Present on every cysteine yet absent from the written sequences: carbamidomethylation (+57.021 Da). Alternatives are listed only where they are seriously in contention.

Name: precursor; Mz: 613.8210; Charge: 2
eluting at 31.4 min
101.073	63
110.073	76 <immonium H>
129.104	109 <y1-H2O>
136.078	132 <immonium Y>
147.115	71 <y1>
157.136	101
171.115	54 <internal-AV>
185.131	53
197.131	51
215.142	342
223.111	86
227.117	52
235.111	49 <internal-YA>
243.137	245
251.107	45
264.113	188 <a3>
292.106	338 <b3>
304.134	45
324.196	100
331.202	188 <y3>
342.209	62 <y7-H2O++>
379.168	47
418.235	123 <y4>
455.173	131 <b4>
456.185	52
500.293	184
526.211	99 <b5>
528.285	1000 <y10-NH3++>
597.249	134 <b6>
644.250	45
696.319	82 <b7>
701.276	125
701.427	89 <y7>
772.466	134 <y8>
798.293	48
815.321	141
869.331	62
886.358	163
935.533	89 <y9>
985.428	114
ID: D(-h2o)GHYAAVISPSK [strong, 85%]; or another sequence or form [very weak, 15%]
Chemical formula: C55H83N15O17; Theoretical neutral mass: 1225.6091 Da; Cleavages seen: 8 of 11; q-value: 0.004; From protein: DUF1801 domain-containing protein (RAK27_01085, A0AAW9JX18); Location: 49-60; Species: Carnobacterium maltaromaticum; Neutral mass: 1225.627 Da

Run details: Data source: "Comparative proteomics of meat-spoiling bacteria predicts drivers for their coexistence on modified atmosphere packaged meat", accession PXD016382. Sample conditions: material: bacterial cells; medium: meat simulation medium; time: exponential growth phase. Peptides were generated by digestion with trypsin. Spectra were recorded on Q Exactive HF-X using HCD fragmentation.